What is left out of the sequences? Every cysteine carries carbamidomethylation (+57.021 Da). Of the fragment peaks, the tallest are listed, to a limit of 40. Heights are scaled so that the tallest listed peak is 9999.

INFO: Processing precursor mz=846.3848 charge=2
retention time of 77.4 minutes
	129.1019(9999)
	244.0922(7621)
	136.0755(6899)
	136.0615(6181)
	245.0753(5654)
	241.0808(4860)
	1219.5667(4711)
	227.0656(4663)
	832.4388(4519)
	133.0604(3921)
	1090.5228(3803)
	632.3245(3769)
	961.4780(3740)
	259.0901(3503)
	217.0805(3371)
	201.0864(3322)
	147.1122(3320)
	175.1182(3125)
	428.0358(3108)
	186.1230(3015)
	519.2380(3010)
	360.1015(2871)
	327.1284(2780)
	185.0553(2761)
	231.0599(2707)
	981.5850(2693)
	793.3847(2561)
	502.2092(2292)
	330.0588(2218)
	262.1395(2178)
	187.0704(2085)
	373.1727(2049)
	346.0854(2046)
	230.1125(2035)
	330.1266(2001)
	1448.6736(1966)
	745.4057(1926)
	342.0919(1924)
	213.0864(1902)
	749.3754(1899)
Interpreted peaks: y1+ (147.1122), y2+ (262.1395), y4+ (519.2380), y5+ (632.3245), y6+ (745.4057), y7+ (832.4388), y8+ (961.4780), y9+ (1090.5228), y10+ (1219.5667), y12+ (1448.6736), b2+ (244.0922), y1-H2O+ (129.1019), y3-H2O+ (373.1727), y4-NH3+ (502.2092), b2-NH3+ (227.0656), b3-H2O+ (327.1284)
Assignment: DQTQEQ[+0.9840]ESLLQEDK - very high
Mods: deamidation on Q6 | Molecular formula: C68H110N18O32 | Bond coverage: 10 of 13

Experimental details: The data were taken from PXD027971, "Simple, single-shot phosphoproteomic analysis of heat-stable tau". Organisms in this study: Macaca mulatta and Rattus norvegicus. The sample: material: dorsolateral prefrontal cortex; time: 28.6 years of age; age group: aged; extract: heat-stable fraction, TiO2 phosphopeptide enrichment. The peptides result from digestion with trypsin. The experiment used Q Exactive as its mass spectrometer.